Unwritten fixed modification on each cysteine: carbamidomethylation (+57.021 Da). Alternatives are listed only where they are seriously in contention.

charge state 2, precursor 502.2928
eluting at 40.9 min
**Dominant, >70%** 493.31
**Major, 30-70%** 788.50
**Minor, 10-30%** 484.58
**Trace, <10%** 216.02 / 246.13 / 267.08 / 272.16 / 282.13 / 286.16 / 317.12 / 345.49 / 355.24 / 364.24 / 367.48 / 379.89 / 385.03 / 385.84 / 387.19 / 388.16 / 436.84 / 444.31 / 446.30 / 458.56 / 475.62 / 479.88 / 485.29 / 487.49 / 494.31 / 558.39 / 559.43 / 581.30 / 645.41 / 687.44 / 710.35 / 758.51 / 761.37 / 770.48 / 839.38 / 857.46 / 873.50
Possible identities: {"SQTQLSLVK": "99%"}
PTMs: none
Calculated monoisotopic mass: 1002.5710 Da
Precursor error: +0.1 ppm
Protein: Proline dehydrogenase 2 (putB, P94390)
Protein positions: 255-263
Protein's organism: Bacillus subtilis
Residues whose order the peaks leave open: S1-Q2
Fragment matches: 493.31 is prec-H2O^2, 788.50 is y7, 216.02 is b2, 687.44 is y6, 446.30 is y4, 857.46 is b8, 559.43 is y5, 758.51 is b7, 839.38 is b8-H2O, 770.48 is y7-H2O, 645.41 is b6, 558.39 is b5

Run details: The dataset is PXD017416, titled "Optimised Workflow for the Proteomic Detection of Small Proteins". Organism: Bacillus subtilis subsp. subtilis str. 168. Sample conditions: strain: 168 trp+; material: cells; extract: trypsin digest; method: LTQ Orbitrap Elite, CID. The proteins were cleaved with trypsin. Fragment ions were generated by CID. Low-resolution MS/MS; allow 0.5 m/z on fragment masses.